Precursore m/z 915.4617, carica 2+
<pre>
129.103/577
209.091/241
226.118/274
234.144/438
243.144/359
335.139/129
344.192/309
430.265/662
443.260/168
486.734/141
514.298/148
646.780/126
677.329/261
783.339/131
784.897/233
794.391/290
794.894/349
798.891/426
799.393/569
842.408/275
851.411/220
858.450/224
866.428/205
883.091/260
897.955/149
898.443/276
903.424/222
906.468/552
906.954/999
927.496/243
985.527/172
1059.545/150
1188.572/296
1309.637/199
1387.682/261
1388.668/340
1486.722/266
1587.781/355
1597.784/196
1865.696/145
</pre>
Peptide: NKTVAEQRPESC[+57.0215]PVSK
Confidence: very strong, 99%
Calculated mass: 1828.9101 Da
Error: -0.7 ppm
Bonds covered: 10 of 15
From protein: CCAAT/enhancer-binding protein zeta (Cebpz, P53569)
Organism: Mus musculus
Ions assigned:
234.144: y2 +SK
430.265: y4 +PV
677.329: y6 +SC[+57.0215]
903.424: y8 +PE
1486.722: y13
1587.781: y14 +T
794.391: y14²⁺
858.450: y15²⁺ +K
243.144: b2 +NK
344.192: b3 +T
443.260: b4 +V
514.298: b5 +A
927.496: b8 +EQR
798.891: b14²⁺
842.408: b15²⁺ +S
129.103: y1-H2O
226.118: b2-NH3
906.954: prec-NH3²⁺
794.894: y14²⁺ iso1
799.393: b14²⁺ iso1

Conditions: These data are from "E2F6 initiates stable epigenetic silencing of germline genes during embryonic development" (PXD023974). Derived from Mus musculus. Sample details: strain: E14TG2a embryonic stem cells; material: nuclear extract; genotype: 3xHA-E2F6 expressing; treatment: anti-HA immunoprecipitation. Instrument used: Q Exactive Plus.